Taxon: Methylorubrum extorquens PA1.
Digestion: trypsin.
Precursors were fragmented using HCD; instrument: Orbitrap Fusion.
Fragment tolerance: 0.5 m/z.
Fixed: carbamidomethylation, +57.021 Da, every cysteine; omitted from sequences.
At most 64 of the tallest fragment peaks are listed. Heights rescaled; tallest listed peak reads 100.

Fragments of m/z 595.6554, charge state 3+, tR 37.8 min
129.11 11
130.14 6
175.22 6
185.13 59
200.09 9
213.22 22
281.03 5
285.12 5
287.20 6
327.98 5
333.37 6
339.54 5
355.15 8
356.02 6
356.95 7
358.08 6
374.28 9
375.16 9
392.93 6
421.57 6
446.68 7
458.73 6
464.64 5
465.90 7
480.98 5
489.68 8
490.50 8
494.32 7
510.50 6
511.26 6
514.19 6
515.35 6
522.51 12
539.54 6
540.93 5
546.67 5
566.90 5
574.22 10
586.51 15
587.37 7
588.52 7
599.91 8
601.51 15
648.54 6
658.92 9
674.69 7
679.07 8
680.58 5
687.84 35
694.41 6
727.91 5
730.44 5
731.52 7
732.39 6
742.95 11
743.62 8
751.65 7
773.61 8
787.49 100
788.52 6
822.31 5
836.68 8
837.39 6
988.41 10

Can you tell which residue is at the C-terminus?
Lysine, K.

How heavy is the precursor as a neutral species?
First m/z − 1.00728, then × 3: 1783.944 Da.

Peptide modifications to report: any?
The answer is no.

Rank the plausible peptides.
LVAQGDLTQEQLDARK (confidence 99%)

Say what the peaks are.
129.11 -> y1-H2O, 185.13 -> a2, 213.22 -> b2, 374.28 -> y3, 494.32 -> y8(2+), 601.51 -> y10(2+), 658.92 -> y11(2+), 687.84 -> y12(2+), 730.44 -> y6, 751.65 -> y13(2+), 836.68 -> y15(2+)

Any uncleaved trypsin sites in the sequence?
1 in total, after R15.